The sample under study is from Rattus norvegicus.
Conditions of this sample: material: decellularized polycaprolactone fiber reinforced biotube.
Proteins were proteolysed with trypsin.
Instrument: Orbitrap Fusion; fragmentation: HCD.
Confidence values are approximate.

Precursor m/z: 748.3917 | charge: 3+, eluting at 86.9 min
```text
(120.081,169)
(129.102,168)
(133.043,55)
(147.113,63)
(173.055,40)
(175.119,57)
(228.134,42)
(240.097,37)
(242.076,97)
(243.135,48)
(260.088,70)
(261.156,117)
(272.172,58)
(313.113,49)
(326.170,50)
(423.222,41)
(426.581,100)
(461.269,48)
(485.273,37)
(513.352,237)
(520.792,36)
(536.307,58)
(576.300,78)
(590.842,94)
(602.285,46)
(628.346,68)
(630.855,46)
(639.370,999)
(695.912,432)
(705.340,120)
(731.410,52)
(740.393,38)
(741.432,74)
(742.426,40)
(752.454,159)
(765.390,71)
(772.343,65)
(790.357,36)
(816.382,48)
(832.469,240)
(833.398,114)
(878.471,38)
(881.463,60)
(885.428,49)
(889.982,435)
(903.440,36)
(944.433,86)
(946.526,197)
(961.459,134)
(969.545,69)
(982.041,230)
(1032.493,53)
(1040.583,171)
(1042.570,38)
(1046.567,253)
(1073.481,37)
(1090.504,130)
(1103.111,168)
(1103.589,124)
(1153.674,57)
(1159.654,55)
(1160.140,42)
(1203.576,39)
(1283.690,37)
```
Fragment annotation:
m/z 147.113: y1
m/z 261.156: y2
m/z 461.269: y4
m/z 576.300: y5
m/z 705.340: y6
m/z 833.398: y7
m/z 961.459: y8
m/z 1090.504: y9
m/z 1203.576: y10
m/z 602.285: y10²⁺
m/z 628.346: b6
m/z 741.432: b7
m/z 969.545: b9
m/z 485.273: b9²⁺
m/z 1040.583: b10
m/z 520.792: b10²⁺
m/z 1153.674: b11
m/z 129.102: y1-H2O
m/z 816.382: y7-NH3
m/z 944.433: y8-NH3
m/z 1073.481: y9-NH3
Possible identities:
1. KTPMGIILDALEQQEDSINK, probability 99%
Modified residues: none
Chemical formula: C96H163N25O34S
Calculated mass: 2242.1515 Da
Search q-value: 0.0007
Protein: PRA1 family protein 3 (Arl6ip5, Q9ES40)
Location: 159-178
Taxon: Rattus norvegicus
Neutral mass: 2242.153 Da